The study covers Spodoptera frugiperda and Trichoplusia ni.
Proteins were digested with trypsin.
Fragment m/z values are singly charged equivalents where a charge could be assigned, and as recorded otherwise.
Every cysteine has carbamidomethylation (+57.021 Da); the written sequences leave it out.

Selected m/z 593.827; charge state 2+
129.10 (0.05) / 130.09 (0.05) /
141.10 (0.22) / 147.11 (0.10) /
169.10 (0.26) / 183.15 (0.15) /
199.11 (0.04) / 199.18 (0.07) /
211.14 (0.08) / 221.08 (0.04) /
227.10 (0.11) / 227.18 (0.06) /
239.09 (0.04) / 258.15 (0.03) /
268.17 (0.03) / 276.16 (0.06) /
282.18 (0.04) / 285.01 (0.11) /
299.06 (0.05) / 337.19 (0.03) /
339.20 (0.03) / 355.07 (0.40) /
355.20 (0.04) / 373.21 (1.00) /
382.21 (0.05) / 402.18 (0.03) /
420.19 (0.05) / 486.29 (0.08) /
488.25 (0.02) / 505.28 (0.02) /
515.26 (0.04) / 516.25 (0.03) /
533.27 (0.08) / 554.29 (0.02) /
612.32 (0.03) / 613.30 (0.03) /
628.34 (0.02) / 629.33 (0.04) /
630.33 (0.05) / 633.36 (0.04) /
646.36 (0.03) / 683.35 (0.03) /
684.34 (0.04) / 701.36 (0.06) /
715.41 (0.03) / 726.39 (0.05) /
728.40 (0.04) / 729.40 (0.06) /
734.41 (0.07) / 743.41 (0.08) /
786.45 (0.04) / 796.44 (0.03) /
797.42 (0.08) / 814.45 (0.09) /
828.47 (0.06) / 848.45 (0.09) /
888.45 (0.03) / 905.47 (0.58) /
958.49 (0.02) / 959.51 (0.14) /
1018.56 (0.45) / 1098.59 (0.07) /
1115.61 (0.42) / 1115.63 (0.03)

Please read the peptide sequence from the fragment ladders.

The precursor is at m/z 593.827, its charge is 2+, and its neutral mass is 1185.639 Da.

Start at 19.018 (water plus a proton) and follow the y series from the C-terminus:
y1 147.11: +128.09 = K
y2 276.16: +129.05 = E
y3 373.21: +97.05 = P
y4 486.29: +113.08 = L/I
y5 633.36: +147.07 = F
y6 734.41: +101.05 = T
y7 848.45: +114.04 = N
y8 905.47: +57.02 = G
y9 1018.56: +113.09 = L/I
y10 1115.61: +97.05 = P
Remainder from the last y ion to MH+: 71.04 = A

The b-ion series, read from the N-terminus, with a start of 1.007 (one proton):
b2 169.10: +168.09 = a gap that could be A + P
b3 282.18: +113.08 = L/I
b4 339.20: +57.02 = G
b6 554.29: +215.09 = a gap that could be N + T, or Q + S
b7 701.36: +147.07 = F
b8 814.45: +113.09 = L/I
Step from the final b ion to the whole peptide (MH+ - H2O): 354.19 = an open gap

With a calculated mass of 1185.639 Da, APLGNTFIPEK is the matched peptide. The masses do not tell L from I, so that choice is not read from the ladders.

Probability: 99%
Annotated peaks: 129.10 [y1-H2O], 130.09 [y1-NH3], 141.10 [a2], 147.11 [y1], 169.10 [b2], 183.15 [internal PL-CO], 199.11 [internal PE-CO], 211.14 [internal PL], 227.10 [internal PE], 258.15 [y2-H2O], 268.17 [internal PLG], 276.16 [y2], 282.18 [b3], 339.20 [b4], 355.20 [y3-H2O], 373.21 [y3], 382.21 [internal PLGN], 420.19 [internal GNTF], 486.29 [y4], 554.29 [b6], 630.33 [internal PLGNTF], 633.36 [y5], 683.35 [b7-H2O], 684.34 [b7-NH3], 701.36 [b7], 734.41 [y6], 786.45 [a8], 796.44 [b8-H2O], 797.42 [b8-NH3], 814.45 [b8], 848.45 [y7], 888.45 [y8-NH3], 905.47 [y8], 1018.56 [y9], 1098.59 [y10-NH3], 1115.61 [y10]